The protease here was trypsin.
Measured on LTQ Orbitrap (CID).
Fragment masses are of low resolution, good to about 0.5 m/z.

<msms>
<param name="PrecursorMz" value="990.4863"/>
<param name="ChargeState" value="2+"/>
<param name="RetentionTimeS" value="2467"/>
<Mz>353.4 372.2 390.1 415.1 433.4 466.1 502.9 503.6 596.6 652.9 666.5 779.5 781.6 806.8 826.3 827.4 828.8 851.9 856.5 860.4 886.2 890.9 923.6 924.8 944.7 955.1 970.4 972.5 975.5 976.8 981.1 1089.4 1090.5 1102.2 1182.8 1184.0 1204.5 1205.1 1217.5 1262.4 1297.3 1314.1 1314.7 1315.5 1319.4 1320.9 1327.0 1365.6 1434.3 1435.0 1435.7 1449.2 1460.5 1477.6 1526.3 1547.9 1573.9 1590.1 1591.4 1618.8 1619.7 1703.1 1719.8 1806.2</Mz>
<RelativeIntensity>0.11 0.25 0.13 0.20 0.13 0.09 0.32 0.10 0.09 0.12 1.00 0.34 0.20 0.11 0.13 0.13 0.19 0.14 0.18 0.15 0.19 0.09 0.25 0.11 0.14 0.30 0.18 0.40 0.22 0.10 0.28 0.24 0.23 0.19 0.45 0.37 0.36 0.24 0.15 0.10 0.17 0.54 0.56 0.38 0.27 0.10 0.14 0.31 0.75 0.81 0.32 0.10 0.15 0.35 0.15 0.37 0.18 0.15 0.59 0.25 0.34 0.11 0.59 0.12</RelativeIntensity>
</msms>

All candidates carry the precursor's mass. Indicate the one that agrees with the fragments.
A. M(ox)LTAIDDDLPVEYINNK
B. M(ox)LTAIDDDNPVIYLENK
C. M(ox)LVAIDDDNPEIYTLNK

B

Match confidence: almost certain, 99%
Peak assignments: y3-18 at 372.2, y3 at 390.1, b4-18 at 415.1, b4 at 433.4, y5 at 666.5, y6 at 779.5, y7-18 or y15^2 at 860.4, y8 at 975.5, y9 at 1089.4, y10 at 1204.5, b12 at 1314.7, b12 iso1 at 1315.5, y11 at 1319.4, y12 at 1435.0, b13-17 at 1460.5, b13 at 1477.6, y13 at 1547.9, y14 at 1618.8, y15 at 1719.8